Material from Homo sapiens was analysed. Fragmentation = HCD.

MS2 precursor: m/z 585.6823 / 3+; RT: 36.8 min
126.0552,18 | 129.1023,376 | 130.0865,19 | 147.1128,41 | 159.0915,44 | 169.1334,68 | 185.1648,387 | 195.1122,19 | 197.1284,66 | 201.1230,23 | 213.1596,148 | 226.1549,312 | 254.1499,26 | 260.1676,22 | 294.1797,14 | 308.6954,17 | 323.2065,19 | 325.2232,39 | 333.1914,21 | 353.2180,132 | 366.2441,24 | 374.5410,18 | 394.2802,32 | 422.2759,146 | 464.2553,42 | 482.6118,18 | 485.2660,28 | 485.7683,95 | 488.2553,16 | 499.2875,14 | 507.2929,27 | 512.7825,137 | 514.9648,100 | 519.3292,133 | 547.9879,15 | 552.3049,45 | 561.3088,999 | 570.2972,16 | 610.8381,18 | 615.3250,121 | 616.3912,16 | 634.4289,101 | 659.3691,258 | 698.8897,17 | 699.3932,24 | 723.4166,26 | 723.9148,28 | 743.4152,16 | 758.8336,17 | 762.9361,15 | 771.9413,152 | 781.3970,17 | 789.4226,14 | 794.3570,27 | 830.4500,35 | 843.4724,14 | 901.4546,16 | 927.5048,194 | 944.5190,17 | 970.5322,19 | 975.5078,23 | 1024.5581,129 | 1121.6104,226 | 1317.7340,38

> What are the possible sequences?
* LVPKPVPPPSKPNAWK (prob. 99%)

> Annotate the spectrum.
129.10 y1-H2O; 130.09 y1-NH3; 147.11 y1; 159.09 immonium W; 169.13 int VP-CO; 185.16 a2; 195.11 int PP; 197.13 int VP; 213.16 b2; 226.15 int PK; 294.18 int PVP; 323.21 int PKP; 325.22 int VPK; 333.19 y2; 366.24 b7^2; 422.28 int VPKP; 464.26 y8^2; 482.61 y13^3; 507.29 int PPPSK; 512.78 y9^2; 514.96 y14^3; 519.33 int PKPVP; 547.99 y15^3; 552.30 y10-H2O^2; 561.31 y10^2; 610.84 y11^2; 615.33 y5; 634.43 b6; 659.37 y12^2; 723.42 y13^2; 723.91 y13^2 M+1; 743.42 y6; 762.94 y14-H2O^2; 771.94 y14^2; 830.45 y7; 927.50 y8; 1024.56 y9; 1121.61 y10; 1317.73 y12